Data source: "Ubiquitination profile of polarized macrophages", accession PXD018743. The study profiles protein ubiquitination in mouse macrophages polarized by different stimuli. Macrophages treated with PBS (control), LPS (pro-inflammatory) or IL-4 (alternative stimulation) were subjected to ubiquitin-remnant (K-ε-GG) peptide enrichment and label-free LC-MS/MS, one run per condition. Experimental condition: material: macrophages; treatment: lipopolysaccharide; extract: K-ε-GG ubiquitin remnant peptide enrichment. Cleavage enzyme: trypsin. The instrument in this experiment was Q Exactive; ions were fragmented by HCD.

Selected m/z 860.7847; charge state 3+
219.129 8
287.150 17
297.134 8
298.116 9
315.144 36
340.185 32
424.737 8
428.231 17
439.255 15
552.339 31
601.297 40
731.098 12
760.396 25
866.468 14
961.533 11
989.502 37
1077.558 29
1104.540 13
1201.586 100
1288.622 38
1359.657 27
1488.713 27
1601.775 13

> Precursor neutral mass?
2579.332 Da; that is (m/z − 1.00728) times 3.

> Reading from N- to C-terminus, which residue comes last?
Arginine (R).

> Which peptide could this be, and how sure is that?
QWLPLEVILEASPDGATSQQK(+114.04)R
Conf.: very high, 99%

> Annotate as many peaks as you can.
| m/z | ion |
|---|---|
| 287.150 | a2+ |
| 297.134 | b2-H2O+ |
| 298.116 | b2-NH3+ |
| 315.144 | b2+ |
| 340.185 | int(PLE) |
| 428.231 | b3+ |
| 439.255 | int(PLEV) |
| 552.339 | int(PLEVI) |
| 601.297 | y10++ |
| 760.396 | y5+ |
| 866.468 | b7+ |
| 961.533 | b8-H2O+ |
| 989.502 | y8+ |
| 1104.540 | y9+ |
| 1201.586 | y10+ |
| 1288.622 | y11+ |
| 1359.657 | y12+ |
| 1488.713 | y13+ |
| 1601.775 | y14+ |